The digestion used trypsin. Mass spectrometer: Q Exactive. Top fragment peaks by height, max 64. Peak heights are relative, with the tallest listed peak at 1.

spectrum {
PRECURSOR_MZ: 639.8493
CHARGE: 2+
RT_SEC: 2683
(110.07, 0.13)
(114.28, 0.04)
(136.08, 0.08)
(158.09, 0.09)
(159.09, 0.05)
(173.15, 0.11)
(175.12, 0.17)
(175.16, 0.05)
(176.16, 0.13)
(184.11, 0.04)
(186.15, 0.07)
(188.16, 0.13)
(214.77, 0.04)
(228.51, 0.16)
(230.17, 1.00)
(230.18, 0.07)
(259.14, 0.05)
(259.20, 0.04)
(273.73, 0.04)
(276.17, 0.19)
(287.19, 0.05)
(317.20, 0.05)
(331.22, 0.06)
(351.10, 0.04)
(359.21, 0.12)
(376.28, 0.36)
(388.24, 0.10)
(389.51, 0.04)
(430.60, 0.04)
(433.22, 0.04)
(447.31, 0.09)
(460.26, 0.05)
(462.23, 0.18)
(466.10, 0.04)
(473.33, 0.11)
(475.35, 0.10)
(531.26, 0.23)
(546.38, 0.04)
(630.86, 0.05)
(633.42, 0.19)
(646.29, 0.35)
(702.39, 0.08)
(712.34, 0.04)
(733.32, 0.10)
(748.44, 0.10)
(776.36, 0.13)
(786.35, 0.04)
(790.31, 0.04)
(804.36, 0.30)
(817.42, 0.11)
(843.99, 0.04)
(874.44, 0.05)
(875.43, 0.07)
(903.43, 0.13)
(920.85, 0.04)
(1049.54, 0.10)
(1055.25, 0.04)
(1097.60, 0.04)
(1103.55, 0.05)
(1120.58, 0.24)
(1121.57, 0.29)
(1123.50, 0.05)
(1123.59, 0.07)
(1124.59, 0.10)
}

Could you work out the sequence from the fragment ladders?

The precursor is at m/z 639.8493, its charge is 2+, and its neutral mass is 1277.684 Da.

The y series is read from the C-terminus and starts from water plus a proton (19.018):
y1 376.28: +357.26 = K(+229.16)
y2 475.35: +99.07 = V
y3 546.38: +71.03 = A
y4 633.42: +87.04 = S
y5 748.44: +115.02 = D
Delta mass, final y ion to intact peptide (MH+): 530.25 = a gap that fits D + W, after taking off the terminal +229.16 (order open)

b ladder as read from the N-terminus, with a proton (1.007) as the base:
b1 287.19: +286.18 = G with the terminal +229.16
b3 531.26: +244.07 = a gap that fits D + E, or M(+15.99) + P (order open)
b4 646.29: +115.03 = D
b5 733.32: +87.03 = S
b6 804.36: +71.04 = A
b7 903.43: +99.07 = V
Mass difference, last b ion to MH+ minus H2O: 357.25 = K(+229.16)

So far the sequence reads [TMT6plex]-G{244.07}DSAVK[TMT6plex], with masses in place of the unread parts.

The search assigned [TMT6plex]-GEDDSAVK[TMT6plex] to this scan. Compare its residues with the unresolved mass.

ED accounts for the 244.07 gap (calc. 244.070).
Its calculated mass is 1277.687 Da, and the precursor gives 1277.684.

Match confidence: very high, 99%
Explained peaks:
230.17: cleaved tag
259.20: a1
287.19: b1
376.28: y1
388.24: a2
475.35: y2
531.26: b3
546.38: y3
633.42: y4
646.29: b4
733.32: b5
748.44: y5
776.36: a6
786.35: b6-H2O
804.36: b6
875.43: a7
903.43: b7